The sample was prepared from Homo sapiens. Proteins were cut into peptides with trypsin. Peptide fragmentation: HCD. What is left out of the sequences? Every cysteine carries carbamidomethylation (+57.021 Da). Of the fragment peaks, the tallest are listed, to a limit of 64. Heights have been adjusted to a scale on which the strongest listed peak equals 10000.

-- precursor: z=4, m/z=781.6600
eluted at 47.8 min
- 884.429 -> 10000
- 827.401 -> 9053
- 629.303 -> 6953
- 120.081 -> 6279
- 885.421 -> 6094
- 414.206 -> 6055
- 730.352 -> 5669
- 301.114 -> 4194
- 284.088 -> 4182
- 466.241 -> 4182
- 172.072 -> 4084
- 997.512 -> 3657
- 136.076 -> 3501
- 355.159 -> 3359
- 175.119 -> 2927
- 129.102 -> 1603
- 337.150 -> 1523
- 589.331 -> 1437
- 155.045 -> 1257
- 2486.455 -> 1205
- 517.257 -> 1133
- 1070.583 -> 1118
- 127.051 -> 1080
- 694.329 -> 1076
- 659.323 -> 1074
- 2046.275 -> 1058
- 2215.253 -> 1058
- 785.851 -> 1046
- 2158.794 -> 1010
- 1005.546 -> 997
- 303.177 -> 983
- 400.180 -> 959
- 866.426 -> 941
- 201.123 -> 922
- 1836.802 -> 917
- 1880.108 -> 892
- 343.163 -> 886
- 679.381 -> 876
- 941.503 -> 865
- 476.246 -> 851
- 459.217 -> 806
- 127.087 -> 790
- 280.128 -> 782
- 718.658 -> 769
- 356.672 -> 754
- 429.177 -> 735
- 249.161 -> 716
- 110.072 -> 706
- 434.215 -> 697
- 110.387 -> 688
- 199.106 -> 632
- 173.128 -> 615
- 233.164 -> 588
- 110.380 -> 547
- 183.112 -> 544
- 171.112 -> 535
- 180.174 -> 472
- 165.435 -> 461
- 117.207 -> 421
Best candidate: GNEVLYNGFTGRKITSQIFIGPTYYQR picked at isotope +1
Match confidence: likely, 80%
Other possibilities: GNEVLYN(deam)GFTGRKITSQIFIGPTYYQR (long shot, 5%)
The 1 Da shift has two readings: isotope or deamidation.
Source protein: DNA-directed RNA polymerase II subunit RPB2 (POLR2B, P30876)
Position in protein: 1024-1050
Taxon: Homo sapiens
Observed mass: 3122.611 Da (M+1 peak)
Marked peaks for the leading candidate:
120.081 → immonium F
136.076 → immonium Y
155.045 → b2-NH3
171.112 → internal IG
172.072 → b2
175.119 → y1
199.106 → internal PT
284.088 → b3-NH3
301.114 → b3
303.177 → y2
343.163 → internal NEV
356.672 → y5-H2O++
400.180 → b4
414.206 → y6++
466.241 → y3
476.246 → internal SQIF
629.303 → y4
730.352 → y5
827.401 → y6
884.429 → y7
941.503 → y24+++
997.512 → y8
1005.546 → y17-H2O++